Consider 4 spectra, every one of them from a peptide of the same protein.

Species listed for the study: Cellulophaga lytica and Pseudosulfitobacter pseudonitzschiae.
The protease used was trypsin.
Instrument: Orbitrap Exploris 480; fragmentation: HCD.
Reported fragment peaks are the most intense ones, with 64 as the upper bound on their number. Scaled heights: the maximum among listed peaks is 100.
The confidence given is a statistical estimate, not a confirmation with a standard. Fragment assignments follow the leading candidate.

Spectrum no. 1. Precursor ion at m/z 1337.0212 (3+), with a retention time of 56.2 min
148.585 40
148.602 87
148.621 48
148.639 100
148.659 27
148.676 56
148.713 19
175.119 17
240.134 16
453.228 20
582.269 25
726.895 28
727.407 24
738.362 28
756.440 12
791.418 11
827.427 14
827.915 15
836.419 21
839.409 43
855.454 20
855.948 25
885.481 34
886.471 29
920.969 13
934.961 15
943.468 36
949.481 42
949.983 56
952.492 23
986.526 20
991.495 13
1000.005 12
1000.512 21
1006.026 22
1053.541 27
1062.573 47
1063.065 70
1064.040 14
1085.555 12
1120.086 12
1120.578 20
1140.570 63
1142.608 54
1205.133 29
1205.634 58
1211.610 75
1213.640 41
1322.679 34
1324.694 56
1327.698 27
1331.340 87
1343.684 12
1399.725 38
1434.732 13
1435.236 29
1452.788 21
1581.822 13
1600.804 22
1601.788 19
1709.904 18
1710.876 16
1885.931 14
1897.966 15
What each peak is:
precursor-NH3+++: 1331.340
y11+: 1211.610
y10+: 1140.570
y23++ M+1: 1205.634
y18++ M+1: 949.983
y12+: 1324.694
b12+: 1142.608
y20++: 1062.573
y7+: 839.409
y18++: 949.481
b13+: 1213.640
b29++: 1399.725
b20++: 943.468
b9+: 885.481
y23++: 1205.133
b30++: 1435.236
y13++: 726.895
y6+: 738.362
y9+: 1053.541
b14+: 1327.698
y4+: 582.269
y16++ M+1: 855.948
y8+: 952.492
b17+: 1600.804
y19++: 1006.026
b21++ M+1: 1000.512
y13+: 1452.788
b18++: 836.419
y21++ M+1: 1120.578
b10+: 986.526
y16++: 855.454
y3+: 453.228
y16+: 1709.904
y1+: 175.119
b3-H2O+: 240.134
b18-NH3++: 827.915
b20-NH3++: 934.961
y18+: 1897.966
b20+: 1885.931
b21-NH3++: 991.495
y14+: 1581.822
y17++: 920.969
b8+: 756.440
y21++: 1120.086
b21++: 1000.005
y14++: 791.418
Interpretation: GTVATGRIETGVANTGDAVDIIGMGAEKLASTITGVEMFR [near certain, 99%]

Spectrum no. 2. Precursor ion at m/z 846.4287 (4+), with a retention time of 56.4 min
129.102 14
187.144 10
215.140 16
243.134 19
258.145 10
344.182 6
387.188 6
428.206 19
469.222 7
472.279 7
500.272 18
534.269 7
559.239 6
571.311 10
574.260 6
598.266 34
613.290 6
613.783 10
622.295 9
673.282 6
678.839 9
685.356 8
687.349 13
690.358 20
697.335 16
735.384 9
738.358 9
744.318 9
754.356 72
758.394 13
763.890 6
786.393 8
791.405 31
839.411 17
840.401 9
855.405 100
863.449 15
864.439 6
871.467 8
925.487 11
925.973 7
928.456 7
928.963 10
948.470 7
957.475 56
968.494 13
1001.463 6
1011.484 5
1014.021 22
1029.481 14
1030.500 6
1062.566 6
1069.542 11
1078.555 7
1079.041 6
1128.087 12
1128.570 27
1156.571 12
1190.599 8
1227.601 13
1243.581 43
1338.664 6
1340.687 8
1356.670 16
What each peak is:
y7+: 855.405
y6+: 754.356
y18++: 957.475
b13+: 1243.581
y4+: 598.266
y7-CH4SO+: 791.405
b12+: 1128.570
y19++: 1014.021
y6-CH4SO+: 690.358
y7++: 428.206
b2+: 243.134
b5+: 500.272
a2+: 215.140
y5+: 697.335
b14+: 1356.670
y16++: 863.449
b11+: 1029.481
y8+: 968.494
y11+: 1227.601
y10+: 1156.571
y21++: 1128.087
y9+: 1069.542
y17++: 928.963
b6+: 571.311
int EK: 258.145
b7+: 685.356
y12+: 1340.687
b8+: 786.393
y3+: 469.222
y18-H2O++: 948.470
b22++: 1078.555
a5+: 472.279
y4-CH4SO+: 534.269
int ETGV: 387.188
b3+: 344.182
b14-H2O+: 1338.664
b11-H2O+: 1011.484
Interpretation: IETGVANTGDAVDIIGMGAEKLASTITGVEM(+15.99)FR [near certain, 99%]

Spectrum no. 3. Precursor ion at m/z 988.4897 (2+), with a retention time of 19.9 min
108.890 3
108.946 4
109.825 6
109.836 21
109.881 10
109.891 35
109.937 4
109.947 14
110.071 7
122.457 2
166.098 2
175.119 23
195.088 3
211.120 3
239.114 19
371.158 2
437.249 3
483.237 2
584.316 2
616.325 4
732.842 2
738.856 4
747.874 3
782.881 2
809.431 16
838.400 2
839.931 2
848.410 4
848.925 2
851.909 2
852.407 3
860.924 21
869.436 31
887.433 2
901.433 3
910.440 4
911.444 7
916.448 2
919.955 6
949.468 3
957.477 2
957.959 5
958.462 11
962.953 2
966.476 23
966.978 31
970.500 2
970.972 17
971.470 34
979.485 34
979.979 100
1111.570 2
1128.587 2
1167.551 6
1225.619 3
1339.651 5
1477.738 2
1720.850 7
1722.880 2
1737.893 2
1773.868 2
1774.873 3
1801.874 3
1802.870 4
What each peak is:
precursor-NH3++: 979.979
precursor-H2O++: 979.485
y13++: 869.436
y1+: 175.119
y13-NH3++: 860.924
b2+: 239.114
y6+: 809.431
imm H: 110.071
y13-NH3+: 1720.850
y14-NH3++: 911.444
b9+: 1167.551
y14++: 919.955
y10-NH3+: 1339.651
y11-NH3++: 738.856
b14+ M+1: 1802.870
b14++: 901.433
b14+: 1801.874
b13++ M+1: 852.407
a2+: 211.120
a14+ M+1: 1774.873
y9-NH3+: 1225.619
y3+: 437.249
y4+: 584.316
y13+: 1737.893
a14+: 1773.868
b4+: 483.237
y8-NH3+: 1111.570
b13++: 851.909
y8+: 1128.587
Interpretation: HTPFHNNYRPQFYVR [near certain, 99%]

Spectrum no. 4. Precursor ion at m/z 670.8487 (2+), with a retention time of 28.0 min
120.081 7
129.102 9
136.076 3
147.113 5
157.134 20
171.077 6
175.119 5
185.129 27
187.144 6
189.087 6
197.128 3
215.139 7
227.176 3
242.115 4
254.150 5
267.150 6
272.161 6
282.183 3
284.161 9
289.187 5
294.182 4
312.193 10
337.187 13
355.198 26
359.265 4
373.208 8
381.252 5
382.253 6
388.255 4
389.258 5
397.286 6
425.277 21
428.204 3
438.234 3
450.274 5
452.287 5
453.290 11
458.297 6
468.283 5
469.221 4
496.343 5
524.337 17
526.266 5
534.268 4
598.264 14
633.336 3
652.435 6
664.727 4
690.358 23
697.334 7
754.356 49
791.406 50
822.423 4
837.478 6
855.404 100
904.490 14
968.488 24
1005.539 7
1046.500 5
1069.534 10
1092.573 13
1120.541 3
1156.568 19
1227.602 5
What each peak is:
y7+: 855.404
y7-CH4SO+: 791.406
y6+: 754.356
b2+: 185.129
b4-H2O+: 355.198
y8+: 968.488
y6-CH4SO+: 690.358
a2+: 157.134
y10+: 1156.568
y8-CH4SO+: 904.490
y4+: 598.264
y10-CH4SO+: 1092.573
y9+: 1069.534
b4+: 373.208
y9-CH4SO+: 1005.539
y5+: 697.334
int TI: 215.139
imm F: 120.081
b3+: 272.161
int TI-CO: 187.144
int ST-H2O: 171.077
int ST: 189.087
y1+: 175.119
b3-H2O+: 254.150
b5-H2O+: 468.283
y9-H2O++: 526.266
y11+: 1227.602
y4-CH4SO+: 534.268
y3+: 469.221
y5-CH4SO+: 633.336
y7++: 428.204
int TI-H2O: 197.128
Interpretation: LASTITGVEM(+15.99)FR [near certain, 99%]

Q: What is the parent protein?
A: Elongation factor Tu (tuf, F0RA37, Cellulophaga lytica).

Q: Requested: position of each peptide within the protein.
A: GTVATGRIETGVANTGDAVDIIGMGAEKLASTITGVEMFR (225-264), IETGVANTGDAVDIIGMGAEKLASTITGVEMFR (232-264), LASTITGVEMFR (253-264), HTPFHNNYRPQFYVR (321-335).

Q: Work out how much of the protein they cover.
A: 55/395 residues (14%).